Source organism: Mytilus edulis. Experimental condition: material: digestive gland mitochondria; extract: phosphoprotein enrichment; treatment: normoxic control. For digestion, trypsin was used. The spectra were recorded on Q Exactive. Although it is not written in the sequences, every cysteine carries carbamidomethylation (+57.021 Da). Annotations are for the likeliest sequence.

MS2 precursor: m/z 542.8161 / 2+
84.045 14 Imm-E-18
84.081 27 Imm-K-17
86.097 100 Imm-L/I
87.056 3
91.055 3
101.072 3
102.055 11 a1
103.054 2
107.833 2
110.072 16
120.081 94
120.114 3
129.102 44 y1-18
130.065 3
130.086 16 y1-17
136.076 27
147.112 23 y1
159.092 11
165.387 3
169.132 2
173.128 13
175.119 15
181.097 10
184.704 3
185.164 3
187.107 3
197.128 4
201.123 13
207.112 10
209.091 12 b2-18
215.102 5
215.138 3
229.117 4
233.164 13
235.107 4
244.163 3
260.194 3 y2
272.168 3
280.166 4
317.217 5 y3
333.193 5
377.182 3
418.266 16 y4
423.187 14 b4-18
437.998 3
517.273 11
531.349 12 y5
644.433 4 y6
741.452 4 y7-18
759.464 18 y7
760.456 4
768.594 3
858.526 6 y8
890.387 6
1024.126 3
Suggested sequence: EPVDILTGIK
Confidence: 99%
Modifications: none
Formula: C49H85N11O16
Theoretical neutral mass: 1083.6176 Da
Precursor mass error: +0.1 ppm
Matched intensity: 50%
Backbone bonds with an ion: 8 of 9
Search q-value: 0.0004